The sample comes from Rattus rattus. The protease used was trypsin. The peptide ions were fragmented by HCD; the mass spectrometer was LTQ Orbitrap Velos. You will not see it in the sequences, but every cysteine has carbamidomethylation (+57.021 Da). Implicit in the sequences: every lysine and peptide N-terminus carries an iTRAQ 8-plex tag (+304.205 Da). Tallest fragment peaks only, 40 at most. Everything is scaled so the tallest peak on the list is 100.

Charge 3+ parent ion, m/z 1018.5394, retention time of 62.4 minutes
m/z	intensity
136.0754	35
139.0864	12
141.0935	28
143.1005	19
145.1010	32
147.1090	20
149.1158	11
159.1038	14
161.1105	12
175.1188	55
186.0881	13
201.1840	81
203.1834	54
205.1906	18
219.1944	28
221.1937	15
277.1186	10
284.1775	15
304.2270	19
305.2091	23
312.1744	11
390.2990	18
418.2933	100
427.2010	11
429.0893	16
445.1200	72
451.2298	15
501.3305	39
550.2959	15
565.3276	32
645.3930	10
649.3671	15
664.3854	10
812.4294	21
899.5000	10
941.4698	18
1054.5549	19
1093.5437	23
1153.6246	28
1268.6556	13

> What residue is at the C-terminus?
Arginine [R].

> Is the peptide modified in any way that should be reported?
Yes, record oxidation on M2.

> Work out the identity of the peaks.
- 175.12: y1
- 451.23: y3
- 550.30: y4
- 649.37: y5
- 812.43: y6
- 941.47: y7
- 1054.55: y8
- 1153.62: y9
- 1268.66: y10
- 899.50: y12^2
- 418.29: b1
- 565.33: b2
- 501.33: b2-CH4SO
- 1093.54: b7-CH4SO
- 390.30: a1
- 645.39: int. PKD
- 136.08: Imm-Y
- 305.21: intact tag

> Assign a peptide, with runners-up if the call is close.
LM(+15.99)YGQEDVPKDVLEYVVFER - secure, 99%

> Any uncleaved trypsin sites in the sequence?
Cleavage did not occur after K10; the total is 1.

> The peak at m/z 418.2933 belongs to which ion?
Ion b1 is the peak at m/z 418.2933: the first residue (L), charge 1+.

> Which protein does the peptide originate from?
Large ribosomal subunit protein mL45 (Mrpl45, A0A8I5ZTB9, Rattus norvegicus), residues 219 to 238.